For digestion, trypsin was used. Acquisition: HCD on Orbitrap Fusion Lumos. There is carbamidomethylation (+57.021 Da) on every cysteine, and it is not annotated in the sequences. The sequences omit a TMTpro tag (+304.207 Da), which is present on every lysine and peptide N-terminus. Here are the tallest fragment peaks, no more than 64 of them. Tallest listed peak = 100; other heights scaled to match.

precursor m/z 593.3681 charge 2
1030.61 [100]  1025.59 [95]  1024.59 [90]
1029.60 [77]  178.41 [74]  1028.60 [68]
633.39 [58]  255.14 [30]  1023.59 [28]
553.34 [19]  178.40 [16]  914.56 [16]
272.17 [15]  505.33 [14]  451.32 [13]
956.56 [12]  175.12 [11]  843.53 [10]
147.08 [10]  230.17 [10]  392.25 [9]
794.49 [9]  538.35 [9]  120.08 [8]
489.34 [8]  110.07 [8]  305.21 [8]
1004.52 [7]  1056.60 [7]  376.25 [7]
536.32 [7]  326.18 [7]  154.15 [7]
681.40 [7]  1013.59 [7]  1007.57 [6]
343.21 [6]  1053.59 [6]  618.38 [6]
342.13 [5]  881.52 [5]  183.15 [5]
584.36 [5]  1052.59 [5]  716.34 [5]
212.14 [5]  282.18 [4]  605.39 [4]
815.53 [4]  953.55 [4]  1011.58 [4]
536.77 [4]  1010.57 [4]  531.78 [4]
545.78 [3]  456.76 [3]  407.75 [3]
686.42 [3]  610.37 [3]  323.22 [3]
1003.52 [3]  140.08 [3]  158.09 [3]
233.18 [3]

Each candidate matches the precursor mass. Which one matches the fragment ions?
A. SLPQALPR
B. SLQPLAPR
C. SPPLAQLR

B, peptide SLQPLAPR.

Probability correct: 99%
Fragment assignments: {"175.12": "y1 +R", "272.17": "y2 +P", "343.21": "y3 +A", "553.34": "y5 +PL", "681.40": "y6 +Q", "794.49": "y7 +L", "392.25": "b1 +S", "505.33": "b2 +L", "633.39": "b3 +Q", "843.53": "b5 +PL", "914.56": "b6 +A", "158.09": "y1-NH3", "255.14": "y2-NH3", "326.18": "y3-NH3", "536.32": "y5-NH3", "605.39": "a3", "815.53": "a5", "584.36": "p-H2O^2+", "282.18": "internal PLA", "305.21": "whole tag"}